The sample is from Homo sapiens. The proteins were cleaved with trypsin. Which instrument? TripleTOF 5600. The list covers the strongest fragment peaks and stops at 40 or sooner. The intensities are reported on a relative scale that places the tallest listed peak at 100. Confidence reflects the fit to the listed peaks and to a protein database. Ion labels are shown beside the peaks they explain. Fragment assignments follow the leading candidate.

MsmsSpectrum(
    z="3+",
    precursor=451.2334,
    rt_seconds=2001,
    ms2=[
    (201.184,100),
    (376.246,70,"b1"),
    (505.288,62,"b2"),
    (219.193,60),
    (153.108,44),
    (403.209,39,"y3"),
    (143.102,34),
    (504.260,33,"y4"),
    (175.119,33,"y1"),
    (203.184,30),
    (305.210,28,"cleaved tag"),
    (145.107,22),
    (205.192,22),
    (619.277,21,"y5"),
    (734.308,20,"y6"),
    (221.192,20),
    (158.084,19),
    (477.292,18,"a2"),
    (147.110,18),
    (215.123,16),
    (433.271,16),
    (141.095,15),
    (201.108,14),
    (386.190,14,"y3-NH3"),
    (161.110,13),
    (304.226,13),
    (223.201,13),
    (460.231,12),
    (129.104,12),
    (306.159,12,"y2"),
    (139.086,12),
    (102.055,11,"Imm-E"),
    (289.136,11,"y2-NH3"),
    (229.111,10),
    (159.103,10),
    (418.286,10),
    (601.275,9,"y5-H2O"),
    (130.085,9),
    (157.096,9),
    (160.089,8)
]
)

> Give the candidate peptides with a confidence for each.
[iTRAQ8plex]-AELDDTPMR 99%

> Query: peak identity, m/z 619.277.
Peak m/z 619.277 -> y5: the last 5 residues (DTPMR), charge 1+.